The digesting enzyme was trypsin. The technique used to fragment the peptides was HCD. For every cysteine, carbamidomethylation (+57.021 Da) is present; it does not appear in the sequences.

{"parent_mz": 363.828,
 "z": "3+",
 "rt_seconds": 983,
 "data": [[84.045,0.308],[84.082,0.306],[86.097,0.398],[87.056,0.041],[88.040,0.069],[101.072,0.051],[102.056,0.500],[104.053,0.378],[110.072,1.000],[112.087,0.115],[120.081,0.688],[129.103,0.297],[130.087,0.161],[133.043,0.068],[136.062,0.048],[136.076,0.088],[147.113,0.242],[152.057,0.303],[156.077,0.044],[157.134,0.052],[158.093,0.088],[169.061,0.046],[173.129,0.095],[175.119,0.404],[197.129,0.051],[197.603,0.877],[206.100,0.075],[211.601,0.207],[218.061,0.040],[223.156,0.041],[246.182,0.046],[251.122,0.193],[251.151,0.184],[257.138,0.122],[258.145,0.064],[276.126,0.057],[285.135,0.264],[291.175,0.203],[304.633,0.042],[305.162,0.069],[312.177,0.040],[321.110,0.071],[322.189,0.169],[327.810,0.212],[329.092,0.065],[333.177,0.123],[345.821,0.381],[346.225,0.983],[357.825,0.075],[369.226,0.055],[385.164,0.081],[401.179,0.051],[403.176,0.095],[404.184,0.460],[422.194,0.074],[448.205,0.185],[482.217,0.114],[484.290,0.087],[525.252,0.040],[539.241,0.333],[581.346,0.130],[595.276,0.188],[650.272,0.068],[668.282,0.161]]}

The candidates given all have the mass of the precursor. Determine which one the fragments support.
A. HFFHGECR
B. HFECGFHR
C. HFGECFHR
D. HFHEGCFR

HFHEGCFR, labeled D.

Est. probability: 0.99
Peak assignments: 175.119: y1+ | 322.189: y2+ | 482.217: y3+ | 539.241: y4+ | 668.282: y5+ | 403.176: y6++ | 285.135: b2+ | 422.194: b3+ | 211.601: b3++ | 276.126: b4++ | 304.633: b5++ | 158.093: y1-NH3+ | 305.162: y2-NH3+ | 650.272: y5-H2O+ | 404.184: b3-H2O+ | 257.138: a2+ | 357.825: p-H2O+++ | 84.045: imm. E-H2O | 102.056: imm. E | 110.072: imm. H | 112.087: imm. R-NH3 | 120.081: imm. F | 133.043: imm. C(cam)